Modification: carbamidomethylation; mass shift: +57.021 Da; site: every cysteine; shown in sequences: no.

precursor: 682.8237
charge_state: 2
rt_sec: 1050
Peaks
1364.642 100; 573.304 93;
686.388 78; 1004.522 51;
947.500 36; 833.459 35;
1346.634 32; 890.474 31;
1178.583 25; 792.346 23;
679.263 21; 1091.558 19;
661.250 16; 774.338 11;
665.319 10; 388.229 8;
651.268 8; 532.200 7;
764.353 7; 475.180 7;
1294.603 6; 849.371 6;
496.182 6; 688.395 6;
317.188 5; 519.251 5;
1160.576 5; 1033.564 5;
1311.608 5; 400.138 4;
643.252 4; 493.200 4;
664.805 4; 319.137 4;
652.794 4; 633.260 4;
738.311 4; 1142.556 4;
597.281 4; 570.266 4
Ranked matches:
- ADSSGGGFIGQAAAR (99%)
Molecular formula: C56H89N19O21; Theoretical neutral mass: 1363.6480 Da; Precursor mass error: -11.1 ppm; Intensity explained: 85%; Bonds covered: 11 of 14; Protein match: RuvB-like helicase (PDIGIT_LOCUS1515, A0A9W4U514); Measured neutral mass: 1363.633 Da; Residues the ladder does not order: A1-D2, A13-R15
Annotated peaks:
- 317.19: y3
- 319.14: GGGF internal
- 388.23: y4
- 400.14: b5-H2O
- 475.18: b6
- 532.20: b7
- 573.30: y6
- 651.27: a8
- 661.25: b8-H2O
- 679.26: b8
- 686.39: y7
- 764.35: a9
- 774.34: b9-H2O
- 792.35: b9
- 833.46: y8
- 849.37: b10
- 890.47: y9
- 947.50: y10
- 1004.52: y11
- 1091.56: y12
- 1160.58: y13-H2O
- 1178.58: y13
- 1364.64: prec

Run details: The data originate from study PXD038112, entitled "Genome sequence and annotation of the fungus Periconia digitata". Source species: Periconia digitata. The sample: strain: Y3 (CNCM I-4278); material: mycelium. Peptides were generated by digestion with trypsin. For these measurements the instrument was timsTOF Pro.